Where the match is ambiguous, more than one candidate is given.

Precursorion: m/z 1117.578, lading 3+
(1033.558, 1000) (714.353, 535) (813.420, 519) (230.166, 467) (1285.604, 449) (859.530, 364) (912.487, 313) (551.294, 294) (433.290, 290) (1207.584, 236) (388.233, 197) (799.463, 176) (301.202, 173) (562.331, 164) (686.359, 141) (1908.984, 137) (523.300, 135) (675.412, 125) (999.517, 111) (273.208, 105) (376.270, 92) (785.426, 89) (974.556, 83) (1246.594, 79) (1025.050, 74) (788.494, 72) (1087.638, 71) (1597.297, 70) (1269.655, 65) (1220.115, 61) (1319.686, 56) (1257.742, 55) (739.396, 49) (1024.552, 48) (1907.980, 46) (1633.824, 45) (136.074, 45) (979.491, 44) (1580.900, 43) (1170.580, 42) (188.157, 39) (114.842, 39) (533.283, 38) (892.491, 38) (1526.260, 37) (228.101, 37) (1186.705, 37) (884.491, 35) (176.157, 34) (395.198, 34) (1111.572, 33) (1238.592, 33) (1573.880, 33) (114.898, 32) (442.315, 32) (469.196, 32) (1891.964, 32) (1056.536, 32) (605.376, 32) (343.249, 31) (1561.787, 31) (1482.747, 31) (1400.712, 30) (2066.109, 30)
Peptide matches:
1. [TMT6plex]-ASYYVVSGNDPANGEPSRAVLDALLEGK[TMT6plex]	0.99
Modifications: a TMT 6/10/11-plex tag on the N-terminus and a TMT 6/10/11-plex tag on K28 | Calculated monoisotopic mass: 3349.7560 Da | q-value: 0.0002 | Protein match: Microtubule-associated protein 1A (Map1a, Q9QYR6) | Location: 2690-2717 | Species: Mus musculus | Measured neutral mass: 3349.712 Da | Order not fixed by the main ion series: P11-N13, G14-E15, P16-R18
Annotated peaks: immonium Y 136.074, intact tag 230.166, a1 273.208, b1 301.202, y1 376.270, b2 388.233, y2 433.290, int PANGE 469.196, a3 523.300, b3-H2O 533.283, b3 551.294, y3 562.331, y4 675.412, a4 686.359, b4 714.353, a5 785.426, y5 788.494, y13++ 799.463, b5 813.420, y6 859.530, a6 884.491, y15++ 892.491, b6 912.487, y7 974.556, b7 999.517, y18-H2O++ 1024.552, y18-NH3++ 1025.050, y18++ 1033.558, b8 1056.536, y8 1087.638, precursor-H2O+++ 1111.572, b9 1170.580, y9 1186.705, y22++ 1220.115, b22++ 1246.594, y10 1257.742, y23++ 1269.655, b10 1285.604, y25++ 1400.712, y13-NH3 1580.900, y18 2066.109

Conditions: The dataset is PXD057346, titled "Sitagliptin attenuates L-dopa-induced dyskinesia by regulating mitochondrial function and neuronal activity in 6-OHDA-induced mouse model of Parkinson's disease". The sample was obtained from Mus musculus. Conditions of this sample: run type: fraction series; material: striatum; mixed conditions: vehicle + L-dopa and sitagliptin + L-dopa; fraction: fraction 07. Protein digestion was performed with trypsin. The fragmentation method was HCD, and the measurements were made on Orbitrap Exploris 240.